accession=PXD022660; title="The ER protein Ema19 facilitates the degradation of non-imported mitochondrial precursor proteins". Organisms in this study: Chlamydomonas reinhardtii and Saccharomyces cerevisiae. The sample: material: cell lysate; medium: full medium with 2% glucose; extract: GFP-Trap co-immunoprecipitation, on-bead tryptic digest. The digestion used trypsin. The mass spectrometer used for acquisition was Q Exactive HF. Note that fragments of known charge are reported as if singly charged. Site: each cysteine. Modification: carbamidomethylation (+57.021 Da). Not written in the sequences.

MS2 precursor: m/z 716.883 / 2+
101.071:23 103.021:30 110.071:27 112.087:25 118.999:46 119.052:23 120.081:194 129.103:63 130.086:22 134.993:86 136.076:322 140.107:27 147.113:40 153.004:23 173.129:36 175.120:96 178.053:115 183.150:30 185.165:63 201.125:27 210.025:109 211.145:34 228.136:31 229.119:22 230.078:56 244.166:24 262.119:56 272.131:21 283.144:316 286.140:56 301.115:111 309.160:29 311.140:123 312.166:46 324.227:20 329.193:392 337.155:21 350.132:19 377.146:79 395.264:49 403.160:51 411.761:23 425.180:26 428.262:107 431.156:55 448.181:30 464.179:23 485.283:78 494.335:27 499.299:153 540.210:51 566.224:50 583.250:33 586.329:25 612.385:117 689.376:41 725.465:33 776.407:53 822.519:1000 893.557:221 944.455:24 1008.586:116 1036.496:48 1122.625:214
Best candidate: YFNDAPLLAVPGR, probability 0.99
Mods: none | Bond coverage: 10 of 12 | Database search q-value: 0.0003 | From protein: Pre-mRNA-splicing factor ATP-dependent RNA helicase PRP43 (PRP43, P53131) | Position in protein: 258-270 | Observed mass: 1431.751 Da
Fragment annotation: Imm-R-NH3 112.087 | Imm-F 120.081 | Imm-Y 136.076 | y1+ 175.120 | int PL-CO 183.150 | int PL 211.145 | int ND 230.078 | int FN 262.119 | a2+ 283.144 | int NDA 301.115 | b2+ 311.140 | y3-NH3+ 312.166 | int PLL 324.227 | y3+ 329.193 | int FND 377.146 | int APLL 395.264 | y8++ 411.761 | b3+ 425.180 | y4+ 428.262 | int FNDA 448.181 | int PLLAV 494.335 | y5+ 499.299 | b4+ 540.210 | y6+ 612.385 | y7+ 725.465 | y8+ 822.519 | y9+ 893.557 | y10+ 1008.586 | y11+ 1122.625